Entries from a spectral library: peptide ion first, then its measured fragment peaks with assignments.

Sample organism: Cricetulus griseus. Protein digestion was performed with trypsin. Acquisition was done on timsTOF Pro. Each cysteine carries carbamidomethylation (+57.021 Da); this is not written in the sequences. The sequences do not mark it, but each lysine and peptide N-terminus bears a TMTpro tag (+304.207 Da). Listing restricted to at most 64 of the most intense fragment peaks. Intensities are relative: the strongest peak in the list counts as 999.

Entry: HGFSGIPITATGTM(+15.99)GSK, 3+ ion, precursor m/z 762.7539
110.070 92 imm. H
120.082 399 imm. F
139.080 33
141.076 132
143.116 74
183.150 256
225.134 57
229.131 42
251.153 677
255.249 615
257.258 814
259.264 872
263.276 738
265.284 850
267.291 999
289.184 87 y(3)-H2O(2+)
294.183 41
309.706 35
317.157 69
345.121 43
358.200 103 b(4)-H2O(2+)
369.203 38
382.210 46
388.285 35
395.214 36
395.712 129 b(5)(2+)
396.216 201
434.241 33
451.335 34
452.256 99 b(6)(2+)
459.334 53
466.264 31
489.814 30
499.301 76 b(2)
523.279 31
538.350 179 y(2)
557.811 73
586.839 33
595.378 401 y(3)
618.367 37 a(3)
645.290 34
646.358 42 b(3)
651.372 38
678.413 55 y(4)-CH4SO
696.364 37
715.376 35 b(4)-H2O
733.396 59 b(4)
742.410 64 y(4)
746.419 31
789.404 51
790.408 363 b(5)
819.482 52
874.501 43
875.512 284 a(6)
883.542 78
897.578 32
900.512 105
903.501 533 b(6)
937.519 42
983.520 58 y(7)-H2O
1000.554 49 b(7)
1009.553 37
1114.680 41
1524.954 196
Certainty: near certain, 99%